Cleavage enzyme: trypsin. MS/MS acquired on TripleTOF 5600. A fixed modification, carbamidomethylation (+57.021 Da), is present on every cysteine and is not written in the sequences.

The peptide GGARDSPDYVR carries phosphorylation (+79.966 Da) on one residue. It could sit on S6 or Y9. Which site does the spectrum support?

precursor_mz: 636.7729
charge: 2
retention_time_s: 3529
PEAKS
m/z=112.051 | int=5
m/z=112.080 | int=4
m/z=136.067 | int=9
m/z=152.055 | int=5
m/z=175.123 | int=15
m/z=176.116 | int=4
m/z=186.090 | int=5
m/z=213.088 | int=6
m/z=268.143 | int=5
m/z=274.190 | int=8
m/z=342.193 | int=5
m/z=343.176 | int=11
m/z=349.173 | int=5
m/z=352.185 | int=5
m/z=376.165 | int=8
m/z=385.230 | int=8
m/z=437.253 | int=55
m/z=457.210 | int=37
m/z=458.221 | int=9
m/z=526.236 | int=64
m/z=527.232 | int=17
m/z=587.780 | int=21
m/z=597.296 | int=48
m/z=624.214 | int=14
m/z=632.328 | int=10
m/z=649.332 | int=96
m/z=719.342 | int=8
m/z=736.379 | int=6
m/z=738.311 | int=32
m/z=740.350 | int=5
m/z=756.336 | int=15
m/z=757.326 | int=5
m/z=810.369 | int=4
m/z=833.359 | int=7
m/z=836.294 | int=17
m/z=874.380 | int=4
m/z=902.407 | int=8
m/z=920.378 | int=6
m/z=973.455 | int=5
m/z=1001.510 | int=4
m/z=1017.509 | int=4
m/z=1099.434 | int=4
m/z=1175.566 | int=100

The modification sits at S6, so the peptide is GGARDS(ph)PDYVR. The ion evidence from y3 at 437.253, y5 at 649.332 and b8 at 836.294 matches a modified S6 and not a modification on Y9.

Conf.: secure
Interpreted peaks: 186.090 (b3) | 213.088 (internal PD) | 274.190 (y2) | 342.193 (b4) | 343.176 (internal ARD) | 437.253 (y3) | 457.210 (b5) | 526.236 (b6-H3PO4) | 587.780 (prec-H3PO4²⁺) | 624.214 (b6) | 649.332 (y5) | 738.311 (b8-H3PO4) | 836.294 (b8)